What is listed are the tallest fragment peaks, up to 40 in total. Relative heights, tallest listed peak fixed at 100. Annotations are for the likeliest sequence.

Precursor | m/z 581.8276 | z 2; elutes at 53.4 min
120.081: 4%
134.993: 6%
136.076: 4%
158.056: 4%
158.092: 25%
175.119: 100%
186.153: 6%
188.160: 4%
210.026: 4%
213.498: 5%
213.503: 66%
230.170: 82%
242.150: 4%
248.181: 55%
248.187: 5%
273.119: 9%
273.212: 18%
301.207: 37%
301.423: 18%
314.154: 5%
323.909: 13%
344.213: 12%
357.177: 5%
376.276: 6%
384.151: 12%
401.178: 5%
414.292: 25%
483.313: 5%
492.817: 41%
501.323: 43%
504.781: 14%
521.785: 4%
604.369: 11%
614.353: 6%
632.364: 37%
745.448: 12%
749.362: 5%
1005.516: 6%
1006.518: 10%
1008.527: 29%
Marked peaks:
175.119 → y1 +R
749.362 → y6
301.207 → b1 +[+229.1629]-A
414.292 → b2 +L
501.323 → b3 +S
632.364 → b4 +M
745.448 → b5 +L
158.092 → y1-NH3
273.119 → y2-NH3
401.178 → y3-NH3
483.313 → b3-H2O
614.353 → b4-H2O
273.212 → a1
604.369 → a4
242.150 → internal LQ
357.177 → internal LQD
230.170 → cleaved tag
Matches: {"[+229.1629]-ALSMLQDR": "99%"}
Modifications: a TMT 6/10/11-plex tag on the N-terminus
Formula: C46[13C]4H88N13[15N]O15S
Theoretical neutral mass: 1161.6379 Da
Intensity explained: 56%
Bonds covered: 6 of 7
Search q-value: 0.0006
Protein match: Nesprin-1 (Syne1, Q6ZWR6)
Residues: 5273-5280
Species: Mus musculus
Observed mass: 1161.641 Da

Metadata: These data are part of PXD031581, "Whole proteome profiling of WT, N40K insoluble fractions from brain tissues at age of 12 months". Sampled organism(s): Mus musculus. Cleavage enzyme: trypsin. Fragmentation by HCD; spectra measured on Q Exactive HF.